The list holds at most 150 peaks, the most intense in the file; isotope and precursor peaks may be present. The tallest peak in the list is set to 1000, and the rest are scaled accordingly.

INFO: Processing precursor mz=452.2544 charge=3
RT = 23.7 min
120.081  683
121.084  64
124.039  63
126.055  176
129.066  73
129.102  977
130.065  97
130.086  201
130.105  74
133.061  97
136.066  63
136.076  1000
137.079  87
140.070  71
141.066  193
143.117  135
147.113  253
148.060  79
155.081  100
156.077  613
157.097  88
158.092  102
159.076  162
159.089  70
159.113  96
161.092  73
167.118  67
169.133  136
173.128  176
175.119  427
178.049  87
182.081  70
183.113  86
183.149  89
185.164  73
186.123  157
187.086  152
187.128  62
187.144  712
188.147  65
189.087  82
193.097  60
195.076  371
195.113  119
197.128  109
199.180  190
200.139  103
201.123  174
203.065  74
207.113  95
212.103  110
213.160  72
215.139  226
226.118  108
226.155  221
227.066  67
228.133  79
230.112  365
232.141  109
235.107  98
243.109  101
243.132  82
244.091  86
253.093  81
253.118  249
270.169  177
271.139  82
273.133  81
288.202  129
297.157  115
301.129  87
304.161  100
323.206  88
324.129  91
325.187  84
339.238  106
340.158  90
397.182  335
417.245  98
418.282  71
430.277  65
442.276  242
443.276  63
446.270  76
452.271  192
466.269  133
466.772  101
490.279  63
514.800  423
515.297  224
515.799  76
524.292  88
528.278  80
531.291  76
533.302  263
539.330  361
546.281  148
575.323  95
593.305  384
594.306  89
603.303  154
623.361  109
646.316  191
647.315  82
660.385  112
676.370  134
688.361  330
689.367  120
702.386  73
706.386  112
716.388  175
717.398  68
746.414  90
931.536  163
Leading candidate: TQPPPKLPVGPSH
ID confidence: firm
Alternatives: none close
Chemical formula: C62H99N17O17
Matched intensity: 19%
Backbone bonds with an ion: 9 of 12
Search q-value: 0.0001
Specificity: one end was not made by the enzyme
Interpreted peaks: [(156.077, "y1+"), (212.103, "b2-H2O+"), (230.112, "b2+"), (243.109, "y2+"), (297.157, "y6++"), (325.187, "b6++"), (340.158, "y3+"), (397.182, "y4+"), (466.269, "y9++"), (466.772, "y9++ M+1"), (514.800, "y10++"), (515.297, "y10++ M+1"), (515.799, "y10++ M+2"), (593.305, "y6+"), (594.306, "y6+ M+1"), (706.386, "y7+"), (931.536, "y9+")]

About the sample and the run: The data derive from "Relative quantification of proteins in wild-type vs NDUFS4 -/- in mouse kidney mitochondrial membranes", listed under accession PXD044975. Taxon: Mus musculus. The sample: material: kidney mitochondrial membranes; genotype: Ndufs4 knockout (-/-); health: Leigh syndrome model; time: age 4-5 weeks. The digestion used trypsin. The instrument was Q Exactive HF, and the fragmentation method was HCD.